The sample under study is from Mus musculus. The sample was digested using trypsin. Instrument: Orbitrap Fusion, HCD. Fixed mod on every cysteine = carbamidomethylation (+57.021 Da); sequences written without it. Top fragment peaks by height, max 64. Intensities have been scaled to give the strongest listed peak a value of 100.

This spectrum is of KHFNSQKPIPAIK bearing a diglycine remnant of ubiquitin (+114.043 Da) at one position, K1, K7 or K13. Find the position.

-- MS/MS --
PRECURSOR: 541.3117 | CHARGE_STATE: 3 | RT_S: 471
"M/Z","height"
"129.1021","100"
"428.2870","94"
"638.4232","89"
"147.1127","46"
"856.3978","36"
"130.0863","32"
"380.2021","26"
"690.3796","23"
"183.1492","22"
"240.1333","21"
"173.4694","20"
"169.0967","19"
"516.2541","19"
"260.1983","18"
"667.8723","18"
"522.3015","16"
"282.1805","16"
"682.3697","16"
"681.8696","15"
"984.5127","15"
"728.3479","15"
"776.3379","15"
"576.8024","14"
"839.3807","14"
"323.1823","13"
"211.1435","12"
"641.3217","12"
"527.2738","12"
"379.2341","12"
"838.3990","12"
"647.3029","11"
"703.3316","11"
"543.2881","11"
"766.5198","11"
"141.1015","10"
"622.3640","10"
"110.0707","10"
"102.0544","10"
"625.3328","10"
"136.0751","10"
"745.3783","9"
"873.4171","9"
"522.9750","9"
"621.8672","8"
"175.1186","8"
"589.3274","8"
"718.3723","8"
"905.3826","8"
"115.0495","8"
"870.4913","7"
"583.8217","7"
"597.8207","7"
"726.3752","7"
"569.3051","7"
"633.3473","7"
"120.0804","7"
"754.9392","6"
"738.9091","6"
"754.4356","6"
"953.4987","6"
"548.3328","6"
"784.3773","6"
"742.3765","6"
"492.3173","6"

K1 is the modified position, so the peptide reads K(+114.04)HFNSQKPIPAIK. Localization to K1 is in line with b(2) at 380.2021, y(12)^2 at 690.3796 and b(6) at 856.3978; localization to K7 is not. K1 fits y(1) at 147.1127, y(4) at 428.2870 and y(6) at 638.4232; the alternative, K13, fails to.

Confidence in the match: near certain
Peak labels: imm(H) = 110.0707 | imm(F) = 120.0804 | y(1)-18 = 129.1021 | y(1)-17 = 130.0863 | PA-28 internal = 141.1015 | y(1) = 147.1127 | PA internal = 169.0967 | PI-28 internal = 183.1492 | PI internal = 211.1435 | y(2) = 260.1983 | IPA internal = 282.1805 | PIPA internal = 379.2341 | b(2) = 380.2021 | y(4) = 428.2870 | PIPAI internal = 492.3173 | b(3) = 527.2738 | y(10)^2 = 548.3328 | b(9)^2 = 597.8207 | y(11)^2 = 621.8672 | y(11)^2 M+1 = 622.3640 | y(6) = 638.4232 | b(4) = 641.3217 | b(11)^2 = 681.8696 | b(11)^2 M+1 = 682.3697 | y(12)^2 = 690.3796 | b(5) = 728.3479 | y(7) = 766.5198 | b(6)-18 = 838.3990 | b(6)-17 = 839.3807 | b(6) = 856.3978 | b(7) = 984.5127